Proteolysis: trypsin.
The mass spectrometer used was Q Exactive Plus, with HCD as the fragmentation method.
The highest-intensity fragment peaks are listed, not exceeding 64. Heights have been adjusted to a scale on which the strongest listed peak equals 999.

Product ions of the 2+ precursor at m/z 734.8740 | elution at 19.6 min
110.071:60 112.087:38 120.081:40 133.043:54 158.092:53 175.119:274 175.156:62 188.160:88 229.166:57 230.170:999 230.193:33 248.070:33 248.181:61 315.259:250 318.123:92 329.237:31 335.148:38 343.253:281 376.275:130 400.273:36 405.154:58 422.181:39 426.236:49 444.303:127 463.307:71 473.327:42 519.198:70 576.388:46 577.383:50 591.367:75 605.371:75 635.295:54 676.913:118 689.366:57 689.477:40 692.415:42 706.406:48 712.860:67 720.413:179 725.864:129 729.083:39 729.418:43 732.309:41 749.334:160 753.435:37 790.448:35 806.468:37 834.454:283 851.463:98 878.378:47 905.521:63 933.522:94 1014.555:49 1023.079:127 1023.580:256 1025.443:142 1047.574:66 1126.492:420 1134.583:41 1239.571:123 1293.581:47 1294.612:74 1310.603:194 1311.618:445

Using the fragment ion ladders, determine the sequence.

Neutral mass 1467.733 Da (precursor m/z 734.8740, 2+).

Take water plus a proton (19.018) as the start and read the y series from the C-terminus:
y1 175.119: +156.101 = R
y2 335.148: +160.029 = C(+57.02)
y3 422.181: +87.033 = S
y5 635.295: +213.114 = tentatively G + R, or N + V, order unknown
y6 749.334: +114.039 = N
y7 878.378: +129.044 = E
y8 1025.443: +147.065 = F
y9 1126.492: +101.049 = T
Going from the last y ion to the whole peptide (MH+): 342.25 = L/I with the terminal +229.16

The b series is read from the N-terminus and starts from a proton (1.007):
b1 343.253: +342.246 = L/I with the terminal +229.16
b2 444.303: +101.050 = T
b3 591.367: +147.064 = F
b4 720.413: +129.046 = E
b5 834.454: +114.041 = N
b6 933.522: +99.068 = V
b7 1047.574: +114.052 = N
Mass difference, last b ion to MH+ minus H2O: 403.16 = a gap of unknown composition

The peptide comes out as (+229.16)-ITFENVNSC(+57.02)R, calculated mass 1467.734 Da. The mass differences alone cannot distinguish L from I.

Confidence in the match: 0.99
Fragment assignments:
imm(R-NH3): 112.087
imm(F): 120.081
imm(C(cam)): 133.043
y1-NH3: 158.092
y1: 175.119
cleaved tag: 230.170
int. SC(+57.02): 248.070
a1: 315.259
y2-NH3: 318.123
y2: 335.148
b1: 343.253
y3-NH3: 405.154
y3: 422.181
b2: 444.303
y4-NH3: 519.198
b3: 591.367
y5: 635.295
a4: 692.415
b4: 720.413
precursor-H2O^2: 725.864
y6-NH3: 732.309
y6: 749.334
b5: 834.454
y7: 878.378
a6: 905.521
b6: 933.522
y8: 1025.443
b7: 1047.574
y9: 1126.492
b9: 1294.612